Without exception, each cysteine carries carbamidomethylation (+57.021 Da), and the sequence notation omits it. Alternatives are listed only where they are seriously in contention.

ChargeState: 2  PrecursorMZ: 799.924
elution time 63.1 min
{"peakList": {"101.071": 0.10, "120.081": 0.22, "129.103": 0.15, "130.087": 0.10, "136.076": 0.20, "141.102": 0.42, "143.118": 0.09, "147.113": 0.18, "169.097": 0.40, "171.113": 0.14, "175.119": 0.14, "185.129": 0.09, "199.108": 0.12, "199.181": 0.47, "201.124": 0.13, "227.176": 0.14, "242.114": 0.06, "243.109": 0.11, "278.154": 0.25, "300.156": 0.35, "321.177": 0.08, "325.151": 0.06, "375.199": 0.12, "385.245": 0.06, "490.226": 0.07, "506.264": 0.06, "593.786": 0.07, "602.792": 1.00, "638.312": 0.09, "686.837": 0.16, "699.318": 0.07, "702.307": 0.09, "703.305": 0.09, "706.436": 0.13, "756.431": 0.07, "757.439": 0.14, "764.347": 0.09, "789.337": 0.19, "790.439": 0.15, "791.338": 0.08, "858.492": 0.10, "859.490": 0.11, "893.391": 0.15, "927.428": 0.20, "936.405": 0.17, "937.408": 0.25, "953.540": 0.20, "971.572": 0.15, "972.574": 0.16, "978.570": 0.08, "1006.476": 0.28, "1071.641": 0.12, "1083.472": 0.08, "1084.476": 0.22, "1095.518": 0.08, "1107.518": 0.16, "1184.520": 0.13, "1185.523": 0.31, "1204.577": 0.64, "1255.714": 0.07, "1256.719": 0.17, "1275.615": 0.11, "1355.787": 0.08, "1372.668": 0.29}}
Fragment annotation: 602.792 = y(10)++; 1204.577 = y(10); 199.181 = a(2); 1372.668 = y(12); 1006.476 = y(8); 278.154 = y(2); 147.113 = y(1); 686.837 = y(12)++; 1107.518 = y(9); 893.391 = y(7); 129.103 = y(1)-H2O; 227.176 = b(2); 1275.615 = y(11); 130.087 = y(1)-NH3; 638.312 = y(11)++; 764.347 = y(6); 593.786 = y(10)-H2O++; 699.318 = PTLEEE internal; 506.264 = y(4)
Likeliest peptide: LIPAPTLEEELDMK
Probability correct: 99%
Mods: none; Formula: C71H119N15O24S; Explained intensity: 40%; Cleavages seen: 10 of 13; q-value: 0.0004; Order taken from the database: L11-D12

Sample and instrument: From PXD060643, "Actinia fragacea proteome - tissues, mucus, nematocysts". Source species: Actinia fragacea. Experimental condition: extract: SDT buffer protein extract, trypsin digest. Proteins were subjected to digestion with trypsin. Which instrument and fragmentation? Q Exactive HF and HCD.